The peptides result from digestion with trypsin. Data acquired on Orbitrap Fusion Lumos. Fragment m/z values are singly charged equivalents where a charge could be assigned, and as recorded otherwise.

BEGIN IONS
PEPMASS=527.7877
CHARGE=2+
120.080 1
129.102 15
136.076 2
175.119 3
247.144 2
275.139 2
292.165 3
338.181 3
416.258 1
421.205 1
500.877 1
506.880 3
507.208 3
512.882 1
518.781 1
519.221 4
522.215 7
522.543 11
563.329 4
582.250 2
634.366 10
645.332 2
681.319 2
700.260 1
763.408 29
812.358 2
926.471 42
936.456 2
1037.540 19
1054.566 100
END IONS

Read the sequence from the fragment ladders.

The neutral mass is 1053.561 Da for the 2+ precursor at m/z 527.7877.

The y ions, taken from the C-terminus, build up from water plus a proton (19.018):
y1 175.119: +156.101 = R
y3 416.258: +241.139 = a gap that fits L/I + Q (order open)
y4 563.329: +147.071 = F
y5 634.366: +71.037 = A
y6 763.408: +129.042 = E
y7 926.471: +163.063 = Y
Difference between MH+ and the last y ion: 128.10 = K

We read the b series from the N-terminus, starting from a proton (1.007):
b2 292.165: +291.158 = a gap that fits K + Y (order open)
b3 421.205: +129.040 = E

So far the sequence reads KYEAF{241.139}R, with masses in place of the unread parts.

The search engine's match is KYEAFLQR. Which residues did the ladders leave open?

LQ accounts for the 241.139 gap (calc. 241.143).
Peptide mass: 1053.561 Da (calculated).

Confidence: 99%
Matched peaks:
120.080,immonium F
136.076,immonium Y
175.119,y1+
275.139,b2-NH3+
292.165,b2+
416.258,y3+
421.205,b3+
518.781,parent-H2O++
563.329,y4+
634.366,y5+
763.408,y6+
926.471,y7+
1054.566,parent+